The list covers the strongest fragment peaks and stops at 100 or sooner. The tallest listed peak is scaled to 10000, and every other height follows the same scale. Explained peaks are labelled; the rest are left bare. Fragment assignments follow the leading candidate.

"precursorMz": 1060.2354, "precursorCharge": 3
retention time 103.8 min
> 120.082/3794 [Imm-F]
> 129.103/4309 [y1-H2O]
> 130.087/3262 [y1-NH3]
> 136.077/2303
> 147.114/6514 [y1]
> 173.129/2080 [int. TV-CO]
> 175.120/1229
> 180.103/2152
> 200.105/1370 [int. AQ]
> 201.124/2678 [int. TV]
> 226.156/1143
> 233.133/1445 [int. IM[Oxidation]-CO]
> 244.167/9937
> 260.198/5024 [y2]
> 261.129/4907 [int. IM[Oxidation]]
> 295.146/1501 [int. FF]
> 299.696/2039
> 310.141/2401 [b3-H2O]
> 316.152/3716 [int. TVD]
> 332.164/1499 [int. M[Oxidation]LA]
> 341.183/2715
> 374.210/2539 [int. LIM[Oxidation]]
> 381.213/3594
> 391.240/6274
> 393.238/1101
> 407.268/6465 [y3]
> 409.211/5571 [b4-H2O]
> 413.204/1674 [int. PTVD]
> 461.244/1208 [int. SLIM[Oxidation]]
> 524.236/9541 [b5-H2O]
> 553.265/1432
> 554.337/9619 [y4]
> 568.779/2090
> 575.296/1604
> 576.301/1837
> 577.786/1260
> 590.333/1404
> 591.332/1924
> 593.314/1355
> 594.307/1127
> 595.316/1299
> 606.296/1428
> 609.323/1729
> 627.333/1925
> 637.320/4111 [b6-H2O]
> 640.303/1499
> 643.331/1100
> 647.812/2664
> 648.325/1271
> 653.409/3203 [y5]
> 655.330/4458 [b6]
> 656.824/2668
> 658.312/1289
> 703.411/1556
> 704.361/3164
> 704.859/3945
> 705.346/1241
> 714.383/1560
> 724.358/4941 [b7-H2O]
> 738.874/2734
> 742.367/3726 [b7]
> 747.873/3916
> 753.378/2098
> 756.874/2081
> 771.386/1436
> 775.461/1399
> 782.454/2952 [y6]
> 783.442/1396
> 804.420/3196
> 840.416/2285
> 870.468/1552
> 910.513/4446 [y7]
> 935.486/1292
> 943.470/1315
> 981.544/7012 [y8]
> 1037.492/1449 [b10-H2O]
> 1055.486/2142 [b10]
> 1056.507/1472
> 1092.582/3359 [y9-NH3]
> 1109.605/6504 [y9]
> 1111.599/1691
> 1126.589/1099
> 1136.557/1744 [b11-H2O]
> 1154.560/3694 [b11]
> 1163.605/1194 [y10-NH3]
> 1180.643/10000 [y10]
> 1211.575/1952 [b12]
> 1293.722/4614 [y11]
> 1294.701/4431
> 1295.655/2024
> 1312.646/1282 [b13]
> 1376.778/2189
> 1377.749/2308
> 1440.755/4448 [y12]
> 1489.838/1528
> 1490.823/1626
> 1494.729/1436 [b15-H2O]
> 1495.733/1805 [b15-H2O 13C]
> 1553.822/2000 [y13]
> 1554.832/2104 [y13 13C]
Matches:
#1 EPTVDISPDTVGTLSLIM[Oxidation]LAQAQEVFFLK, firm, 99%
Chemical formula: C144H232N32O46S
Error: +10.2 ppm
Bonds covered: 19 of 28
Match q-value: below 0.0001
From protein: Programmed cell death 6-interacting protein (PDCD6IP, Q8WUM4)
Protein positions: 174-202
Species: Homo sapiens
Observed mass: 3177.684 Da

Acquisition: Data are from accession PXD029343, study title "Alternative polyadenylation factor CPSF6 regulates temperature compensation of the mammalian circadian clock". Source organism: Homo sapiens. Recorded for this sample: strain: U-2 OS; material: cells. Enzyme used for proteolysis: trypsin. How were the spectra acquired? On Q Exactive HF, using HCD.